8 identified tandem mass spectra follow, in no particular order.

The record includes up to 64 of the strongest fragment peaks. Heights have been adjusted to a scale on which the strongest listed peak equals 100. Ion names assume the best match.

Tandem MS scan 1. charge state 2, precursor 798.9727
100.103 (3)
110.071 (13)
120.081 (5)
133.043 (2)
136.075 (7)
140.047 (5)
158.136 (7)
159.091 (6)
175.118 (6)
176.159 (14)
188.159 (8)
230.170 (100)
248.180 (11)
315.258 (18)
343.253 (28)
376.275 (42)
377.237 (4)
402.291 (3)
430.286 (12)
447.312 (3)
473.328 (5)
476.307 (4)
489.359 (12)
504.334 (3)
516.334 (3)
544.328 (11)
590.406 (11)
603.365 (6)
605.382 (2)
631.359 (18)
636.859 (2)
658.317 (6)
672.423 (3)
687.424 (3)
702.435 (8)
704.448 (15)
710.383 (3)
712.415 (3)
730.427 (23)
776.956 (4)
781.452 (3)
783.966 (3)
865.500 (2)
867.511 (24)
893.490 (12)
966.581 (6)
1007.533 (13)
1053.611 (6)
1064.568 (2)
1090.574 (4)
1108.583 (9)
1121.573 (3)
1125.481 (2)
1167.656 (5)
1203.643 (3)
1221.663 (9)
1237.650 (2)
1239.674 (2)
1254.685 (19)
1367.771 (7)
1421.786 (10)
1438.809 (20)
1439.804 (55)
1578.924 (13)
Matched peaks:
- 136.075: immonium Y
- 230.170: tag ion
- 315.258: a1+
- 343.253: b1+
- 376.275: y1+
- 402.291: a2+
- 430.286: b2+
- 489.359: y2+
- 516.334: a3+
- 544.328: b3+
- 590.406: y3+
- 603.365: a4+
- 631.359: b4+
- 687.424: y4-NH3+
- 702.435: a5+
- 704.448: y4+
- 712.415: b5-H2O+
- 730.427: b5+
- 865.500: a6+
- 867.511: y5+
- 893.490: b6+
- 966.581: y6+
- 1007.533: b7+
- 1053.611: y7+
- 1090.574: b8-H2O+
- 1108.583: b8+
- 1167.656: y8+
- 1203.643: b9-H2O+
- 1221.663: b9+
- 1237.650: y9-NH3+
- 1254.685: y9+
Peptide call: [+229.1629]-LSNSVYNTLK[+229.1629]
Certainty: high
Competing matches: none found
Theoretical neutral mass: 1595.9289 Da
Species: Nematostella vectensis

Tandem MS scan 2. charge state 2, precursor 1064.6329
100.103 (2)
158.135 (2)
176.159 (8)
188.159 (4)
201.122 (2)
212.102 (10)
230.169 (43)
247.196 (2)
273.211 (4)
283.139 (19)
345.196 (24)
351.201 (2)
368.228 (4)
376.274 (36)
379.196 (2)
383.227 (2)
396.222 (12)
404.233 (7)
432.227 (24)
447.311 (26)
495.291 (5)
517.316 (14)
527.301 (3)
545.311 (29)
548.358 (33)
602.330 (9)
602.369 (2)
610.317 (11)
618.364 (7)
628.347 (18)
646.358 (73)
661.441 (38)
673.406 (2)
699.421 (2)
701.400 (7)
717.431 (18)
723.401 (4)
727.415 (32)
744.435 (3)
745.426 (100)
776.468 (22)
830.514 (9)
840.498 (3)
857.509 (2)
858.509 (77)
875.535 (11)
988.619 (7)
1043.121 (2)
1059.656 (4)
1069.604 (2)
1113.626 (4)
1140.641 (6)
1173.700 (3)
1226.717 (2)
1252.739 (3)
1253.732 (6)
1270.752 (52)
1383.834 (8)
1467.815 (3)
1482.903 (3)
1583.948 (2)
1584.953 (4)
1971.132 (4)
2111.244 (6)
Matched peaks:
- 201.122: int SL
- 212.102: int PN
- 230.169: tag ion
- 283.139: int PNA
- 345.196: b1+
- 376.274: y1+
- 396.222: int IPNA
- 404.233: a2+
- 432.227: b2+
- 447.311: y2+
- 495.291: int PNALV
- 517.316: a3+
- 527.301: b3-H2O+
- 545.311: b3+
- 548.358: y3+
- 610.317: int PNALVD
- 618.364: a4+
- 628.347: b4-H2O+
- 646.358: b4+
- 661.441: y4+
- 717.431: a5+
- 727.415: b5-H2O+
- 745.426: b5+
- 776.468: y5+
- 830.514: a6+
- 840.498: b6-H2O+
- 858.509: b6+
- 875.535: y6+
- 988.619: y7+
- 1059.656: y8+
- 1069.604: b8+
- 1140.641: b9+
- 1173.700: y9+
- 1252.739: y10-H2O+
- 1253.732: b10+
- 1270.752: y10+
- 1383.834: y11+
- 1467.815: b12+
- 1482.903: y12+
- 1583.948: y13+
Peptide call: [+229.1629]-DSLTVIPNALVDITAK[+229.1629]
Certainty: high
Competing matches: none found
Theoretical neutral mass: 2127.2557 Da
Species: Nematostella vectensis

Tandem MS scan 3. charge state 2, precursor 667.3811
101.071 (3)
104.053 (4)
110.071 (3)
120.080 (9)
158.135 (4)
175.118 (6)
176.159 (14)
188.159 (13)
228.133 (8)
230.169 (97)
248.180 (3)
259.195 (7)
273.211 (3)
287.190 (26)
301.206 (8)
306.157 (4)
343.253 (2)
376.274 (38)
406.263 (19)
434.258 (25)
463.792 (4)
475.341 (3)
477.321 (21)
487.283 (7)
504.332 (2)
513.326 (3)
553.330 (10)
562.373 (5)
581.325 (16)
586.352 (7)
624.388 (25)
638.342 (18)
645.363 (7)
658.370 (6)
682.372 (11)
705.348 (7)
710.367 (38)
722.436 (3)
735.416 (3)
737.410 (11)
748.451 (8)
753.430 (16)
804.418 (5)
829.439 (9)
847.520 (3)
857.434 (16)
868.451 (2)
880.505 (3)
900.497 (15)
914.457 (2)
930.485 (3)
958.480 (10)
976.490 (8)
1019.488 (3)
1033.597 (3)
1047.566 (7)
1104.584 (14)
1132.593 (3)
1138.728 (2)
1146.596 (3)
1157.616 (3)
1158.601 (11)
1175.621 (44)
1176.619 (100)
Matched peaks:
- 120.080: immonium F
- 230.169: tag ion
- 259.195: a1+
- 287.190: b1+
- 376.274: y1+
- 406.263: a2+
- 434.258: b2+
- 477.321: y2+
- 553.330: a3+
- 581.325: b3+
- 624.388: y3+
- 658.370: precursor-H2O++
- 682.372: a4+
- 710.367: b4+
- 735.416: y4-H2O+
- 753.430: y4+
- 829.439: a5+
- 857.434: b5+
- 900.497: y5+
- 930.485: a6+
- 958.480: b6+
- 1047.566: y6+
Peptide call: [+229.1629]-GFFEFTK[+229.1629]
Certainty: high
Competing matches: none found
Theoretical neutral mass: 1332.7484 Da
Species: Nematostella vectensis

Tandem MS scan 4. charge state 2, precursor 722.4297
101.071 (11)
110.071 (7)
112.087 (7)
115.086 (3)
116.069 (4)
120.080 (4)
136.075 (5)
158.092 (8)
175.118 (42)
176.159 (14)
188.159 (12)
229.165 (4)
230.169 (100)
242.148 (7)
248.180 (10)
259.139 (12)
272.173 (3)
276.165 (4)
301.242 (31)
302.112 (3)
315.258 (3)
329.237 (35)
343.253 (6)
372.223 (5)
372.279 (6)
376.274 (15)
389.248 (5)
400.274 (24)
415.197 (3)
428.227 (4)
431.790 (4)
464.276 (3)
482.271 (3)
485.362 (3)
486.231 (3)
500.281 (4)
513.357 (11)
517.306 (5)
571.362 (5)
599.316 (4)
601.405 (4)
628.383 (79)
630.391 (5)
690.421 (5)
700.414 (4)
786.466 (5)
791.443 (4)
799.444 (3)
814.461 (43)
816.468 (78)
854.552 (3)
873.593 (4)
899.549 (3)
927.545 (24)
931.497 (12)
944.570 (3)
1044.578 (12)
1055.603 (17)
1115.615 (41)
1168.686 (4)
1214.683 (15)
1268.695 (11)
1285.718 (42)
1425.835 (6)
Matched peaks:
- 101.071: immonium Q
- 112.087: immonium R-NH3
- 158.092: y1-NH3+
- 175.118: y1+
- 230.169: tag ion
- 242.148: int IQ
- 259.139: y2-NH3+
- 276.165: y2+
- 301.242: a1+
- 302.112: int DW
- 329.237: b1+
- 372.223: y3-NH3+
- 372.279: a2+
- 389.248: y3+
- 400.274: b2+
- 415.197: int LDW
- 428.227: int WIQ
- 485.362: a3+
- 486.231: int ALDW
- 500.281: y4-NH3+
- 513.357: b3+
- 517.306: y4+
- 628.383: b4+
- 630.391: y5+
- 786.466: a5+
- 799.444: y6-NH3+
- 814.461: b5+
- 816.468: y6+
- 899.549: a6+
- 927.545: b6+
- 931.497: y7+
- 1044.578: y8+
- 1055.603: b7+
- 1115.615: y9+
- 1168.686: b8+
Peptide call: [+229.1629]-VALDWIQLTR
Certainty: high
Competing matches: none found
Theoretical neutral mass: 1442.8448 Da
Species: Nematostella vectensis

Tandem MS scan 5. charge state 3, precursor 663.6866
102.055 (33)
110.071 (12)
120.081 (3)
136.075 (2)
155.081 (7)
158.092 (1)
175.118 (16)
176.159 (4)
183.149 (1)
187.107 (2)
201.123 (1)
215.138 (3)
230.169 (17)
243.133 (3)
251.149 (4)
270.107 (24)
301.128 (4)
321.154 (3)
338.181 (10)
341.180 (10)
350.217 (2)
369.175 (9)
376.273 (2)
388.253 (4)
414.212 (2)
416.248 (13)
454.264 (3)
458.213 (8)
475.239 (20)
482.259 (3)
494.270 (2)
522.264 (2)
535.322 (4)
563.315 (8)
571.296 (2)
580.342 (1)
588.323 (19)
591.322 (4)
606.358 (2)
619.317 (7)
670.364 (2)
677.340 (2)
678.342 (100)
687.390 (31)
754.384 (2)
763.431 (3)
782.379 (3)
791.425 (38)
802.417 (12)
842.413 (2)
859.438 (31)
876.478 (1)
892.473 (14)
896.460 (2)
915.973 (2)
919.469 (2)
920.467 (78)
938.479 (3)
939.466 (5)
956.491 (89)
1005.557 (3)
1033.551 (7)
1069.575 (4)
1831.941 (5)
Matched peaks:
- 102.055: immonium E
- 110.071: immonium H
- 120.081: immonium F
- 136.075: immonium Y
- 155.081: int PG
- 158.092: y1-NH3+
- 175.118: y1+
- 215.138: int IE-CO
- 230.169: tag ion
- 243.133: int IE
- 251.149: int LH
- 270.107: int PGD
- 301.128: int HY
- 321.154: y2-NH3+
- 338.181: y2+
- 350.217: int VLH
- 369.175: int PGDV
- 388.253: a1+
- 414.212: int LHY
- 416.248: b1+
- 458.213: y3-NH3+
- 475.239: y3+
- 482.259: int PGDVL
- 535.322: a2+
- 563.315: b2+
- 571.296: y4-NH3+
- 588.323: y4+
- 619.317: int PGDVLH
- 670.364: y5-NH3+
- 678.342: b3+
- 687.390: y5+
- 763.431: a4+
- 791.425: b4+
- 802.417: y6+
- 842.413: y7-NH3+
- 859.438: y7+
- 892.473: a5+
- 920.467: b5+
- 938.479: y8-H2O+
- 939.466: y8-NH3+
- 956.491: y8+
- 1005.557: a6+
- 1033.551: b6+
- 1069.575: y9+
Peptide call: [+229.1629]-WFDIELPGDVLHYR
Certainty: high
Competing matches: none found
Theoretical neutral mass: 1988.0359 Da
Species: Nematostella vectensis

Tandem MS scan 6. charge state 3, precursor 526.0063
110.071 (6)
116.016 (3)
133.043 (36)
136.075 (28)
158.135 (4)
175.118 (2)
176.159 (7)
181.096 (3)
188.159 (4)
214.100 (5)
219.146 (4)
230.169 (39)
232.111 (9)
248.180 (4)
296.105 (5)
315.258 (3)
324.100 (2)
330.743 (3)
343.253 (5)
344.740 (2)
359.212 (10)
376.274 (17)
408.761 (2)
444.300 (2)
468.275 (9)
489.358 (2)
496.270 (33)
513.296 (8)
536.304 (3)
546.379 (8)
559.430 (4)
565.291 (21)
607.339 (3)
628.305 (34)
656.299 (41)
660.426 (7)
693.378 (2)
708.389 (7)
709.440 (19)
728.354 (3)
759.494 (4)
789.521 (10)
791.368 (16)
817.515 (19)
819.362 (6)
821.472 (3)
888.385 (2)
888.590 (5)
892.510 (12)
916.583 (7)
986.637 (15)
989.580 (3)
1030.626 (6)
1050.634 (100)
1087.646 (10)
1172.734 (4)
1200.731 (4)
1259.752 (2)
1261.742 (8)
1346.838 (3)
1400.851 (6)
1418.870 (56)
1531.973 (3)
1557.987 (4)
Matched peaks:
- 230.169: tag ion
- 344.740: b2++
- 376.274: y1+
- 489.358: y2+
- 546.379: y3+
- 559.430: a1+
- 660.426: y4+
- 759.494: y5+
- 789.521: a3+
- 817.515: b3+
- 888.590: a4+
- 916.583: b4+
- 989.580: y7+
- 1030.626: b5+
- 1087.646: b6+
- 1172.734: a7+
- 1200.731: b7+
Peptide call: [+229.1629]-K[+229.1629]TEVNGIK[+229.1629]
Certainty: fairly high
Competing matches: none found
Theoretical neutral mass: 1574.9964 Da
Species: Nematostella vectensis

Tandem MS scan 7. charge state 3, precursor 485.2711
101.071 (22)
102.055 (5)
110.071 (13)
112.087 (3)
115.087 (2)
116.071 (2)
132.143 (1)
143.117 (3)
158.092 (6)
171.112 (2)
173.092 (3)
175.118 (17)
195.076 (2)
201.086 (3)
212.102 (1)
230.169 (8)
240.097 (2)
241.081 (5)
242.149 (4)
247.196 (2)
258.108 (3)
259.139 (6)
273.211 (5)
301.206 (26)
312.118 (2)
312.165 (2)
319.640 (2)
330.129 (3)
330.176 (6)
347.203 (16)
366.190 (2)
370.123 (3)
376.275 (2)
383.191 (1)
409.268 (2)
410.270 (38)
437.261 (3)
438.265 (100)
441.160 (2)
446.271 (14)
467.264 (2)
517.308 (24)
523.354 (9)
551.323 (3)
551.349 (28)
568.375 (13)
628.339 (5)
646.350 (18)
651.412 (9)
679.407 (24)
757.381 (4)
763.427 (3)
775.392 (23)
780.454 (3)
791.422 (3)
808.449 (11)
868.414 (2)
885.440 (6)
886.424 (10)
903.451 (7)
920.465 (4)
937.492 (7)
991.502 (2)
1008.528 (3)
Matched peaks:
- 101.071: immonium Q
- 102.055: immonium E
- 110.071: immonium H
- 112.087: immonium R-NH3
- 143.117: int AV-CO
- 158.092: y1-NH3+
- 171.112: int AV
- 173.092: int AT
- 175.118: y1+
- 201.086: int EA
- 230.169: tag ion
- 240.097: int QE-H2O
- 242.149: int LQ
- 258.108: int QE
- 259.139: y2-NH3+
- 273.211: a1+
- 301.206: b1+
- 312.118: int EEA-H2O
- 330.129: int EEA
- 330.176: y3-NH3+
- 347.203: y3+
- 410.270: a2+
- 438.265: b2+
- 446.271: y4+
- 517.308: y5+
- 523.354: a3+
- 551.349: b3+
- 628.339: y6-H2O+
- 646.350: y6+
- 651.412: a4+
- 679.407: b4+
- 757.381: y7-H2O+
- 775.392: y7+
- 780.454: a5+
- 791.422: b5-NH3+
- 808.449: b5+
- 885.440: y8-H2O+
- 886.424: y8-NH3+
- 903.451: y8+
- 920.465: b6-NH3+
- 937.492: b6+
- 991.502: b7-NH3+
- 1008.528: b7+
Peptide call: [+229.1629]-AHLQEEAVATR
Certainty: high
Competing matches: none found
Theoretical neutral mass: 1452.7888 Da
Species: Nematostella vectensis

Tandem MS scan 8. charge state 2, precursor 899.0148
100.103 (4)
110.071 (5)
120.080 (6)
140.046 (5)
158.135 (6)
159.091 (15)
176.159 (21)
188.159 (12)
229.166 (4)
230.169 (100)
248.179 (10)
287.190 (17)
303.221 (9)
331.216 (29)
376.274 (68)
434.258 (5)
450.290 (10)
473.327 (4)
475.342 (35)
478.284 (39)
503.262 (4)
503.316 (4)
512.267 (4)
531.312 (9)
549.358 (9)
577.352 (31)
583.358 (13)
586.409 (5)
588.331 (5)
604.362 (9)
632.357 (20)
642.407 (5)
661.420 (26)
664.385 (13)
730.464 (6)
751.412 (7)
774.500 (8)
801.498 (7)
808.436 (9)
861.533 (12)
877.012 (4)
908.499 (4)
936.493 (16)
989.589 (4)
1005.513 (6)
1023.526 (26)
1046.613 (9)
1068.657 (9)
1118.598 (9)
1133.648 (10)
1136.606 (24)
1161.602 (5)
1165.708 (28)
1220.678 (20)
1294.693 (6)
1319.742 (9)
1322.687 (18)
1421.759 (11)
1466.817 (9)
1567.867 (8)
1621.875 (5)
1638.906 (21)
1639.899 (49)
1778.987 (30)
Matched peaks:
- 120.080: immonium F
- 159.091: immonium W
- 230.169: tag ion
- 303.221: a1+
- 331.216: b1+
- 376.274: y1+
- 450.290: a2+
- 475.342: y2+
- 478.284: b2+
- 549.358: a3+
- 577.352: b3+
- 661.420: y3+
- 664.385: b4+
- 751.412: b5+
- 774.500: y4+
- 808.436: b6+
- 861.533: y5+
- 908.499: a7+
- 936.493: b7+
- 989.589: y6+
- 1005.513: b8-H2O+
- 1023.526: b8+
- 1046.613: y7+
- 1118.598: b9-H2O+
- 1133.648: y8+
- 1136.606: b9+
- 1220.678: y9+
- 1294.693: a10+
- 1319.742: y10+
- 1322.687: b10+
- 1421.759: b11+
- 1466.817: y11+
Peptide call: [+229.1629]-TFVSSGQSLWVK[+229.1629]
Certainty: high
Competing matches: none found
Theoretical neutral mass: 1796.0238 Da
Species: Nematostella vectensis

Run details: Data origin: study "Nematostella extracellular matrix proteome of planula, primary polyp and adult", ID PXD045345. Sample: Nematostella vectensis. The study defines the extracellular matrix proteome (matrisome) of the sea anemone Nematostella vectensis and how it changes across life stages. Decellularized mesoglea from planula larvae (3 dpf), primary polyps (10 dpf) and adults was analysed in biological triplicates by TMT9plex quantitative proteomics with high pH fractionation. The proteins had been digested by trypsin. Spectrometer: Q Exactive.